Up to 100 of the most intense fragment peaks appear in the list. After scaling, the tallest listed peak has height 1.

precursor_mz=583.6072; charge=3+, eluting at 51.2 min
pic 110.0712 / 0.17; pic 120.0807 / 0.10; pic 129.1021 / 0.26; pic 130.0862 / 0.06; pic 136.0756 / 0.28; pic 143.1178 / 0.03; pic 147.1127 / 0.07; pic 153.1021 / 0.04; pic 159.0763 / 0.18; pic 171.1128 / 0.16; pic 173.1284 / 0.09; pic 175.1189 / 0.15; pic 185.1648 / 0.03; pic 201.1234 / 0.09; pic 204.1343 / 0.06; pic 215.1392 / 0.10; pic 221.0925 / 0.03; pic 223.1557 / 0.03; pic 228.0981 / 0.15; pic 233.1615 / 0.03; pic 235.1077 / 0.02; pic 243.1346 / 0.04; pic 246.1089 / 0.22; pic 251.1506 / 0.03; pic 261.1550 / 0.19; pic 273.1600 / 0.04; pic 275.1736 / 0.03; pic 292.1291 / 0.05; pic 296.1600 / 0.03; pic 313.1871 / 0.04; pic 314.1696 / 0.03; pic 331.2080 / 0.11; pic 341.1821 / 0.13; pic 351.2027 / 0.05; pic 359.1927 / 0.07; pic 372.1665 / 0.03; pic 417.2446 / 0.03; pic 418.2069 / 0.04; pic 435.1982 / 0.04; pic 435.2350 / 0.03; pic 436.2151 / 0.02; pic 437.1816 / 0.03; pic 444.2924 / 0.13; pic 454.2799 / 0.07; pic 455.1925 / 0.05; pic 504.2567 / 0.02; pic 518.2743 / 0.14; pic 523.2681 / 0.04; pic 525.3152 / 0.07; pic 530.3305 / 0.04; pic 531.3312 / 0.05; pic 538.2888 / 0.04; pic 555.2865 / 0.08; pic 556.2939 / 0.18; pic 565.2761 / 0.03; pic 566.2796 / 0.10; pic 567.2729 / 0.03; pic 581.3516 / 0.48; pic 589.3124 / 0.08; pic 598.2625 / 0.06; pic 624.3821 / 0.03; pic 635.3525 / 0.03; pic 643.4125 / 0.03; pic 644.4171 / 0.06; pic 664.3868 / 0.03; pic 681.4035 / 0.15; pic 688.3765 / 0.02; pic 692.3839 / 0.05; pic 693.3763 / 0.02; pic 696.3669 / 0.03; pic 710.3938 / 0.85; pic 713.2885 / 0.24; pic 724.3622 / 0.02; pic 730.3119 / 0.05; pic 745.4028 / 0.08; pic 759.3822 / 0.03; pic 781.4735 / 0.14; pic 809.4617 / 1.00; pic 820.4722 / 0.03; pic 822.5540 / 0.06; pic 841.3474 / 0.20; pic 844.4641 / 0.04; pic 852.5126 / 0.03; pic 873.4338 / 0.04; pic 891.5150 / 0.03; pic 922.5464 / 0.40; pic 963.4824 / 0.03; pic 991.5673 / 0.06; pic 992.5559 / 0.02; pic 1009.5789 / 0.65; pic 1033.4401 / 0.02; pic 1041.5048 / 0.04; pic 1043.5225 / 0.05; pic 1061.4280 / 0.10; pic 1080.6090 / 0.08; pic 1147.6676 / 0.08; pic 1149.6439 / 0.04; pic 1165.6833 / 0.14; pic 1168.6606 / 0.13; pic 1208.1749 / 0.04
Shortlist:
1) RDYYDQYGVAPM[+15.9949]VR	probable, 90%
PTMs: oxidation on M12
Molecular formula: C77H113N21O24S
Mass error: +0.6 ppm
Ions assigned: 136.0756 -> Imm-Y, 175.1189 -> y1, 435.1982 -> b3, 454.2799 -> y4-CH4SO, 518.2743 -> y4, 525.3152 -> y5-CH4SO, 567.2729 -> y10-H2O^2, 589.3124 -> y5, 598.2625 -> b4, 624.3821 -> y6-CH4SO, 681.4035 -> y7-CH4SO, 688.3765 -> y6, 713.2885 -> b5, 745.4028 -> y7, 841.3474 -> b6, 844.4641 -> y8-CH4SO, 1033.4401 -> a8, 1061.4280 -> b8

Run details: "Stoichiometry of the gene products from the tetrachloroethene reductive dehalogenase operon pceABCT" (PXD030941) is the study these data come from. Digestion enzyme: trypsin. What were the spectra measured on? Orbitrap Exploris 480.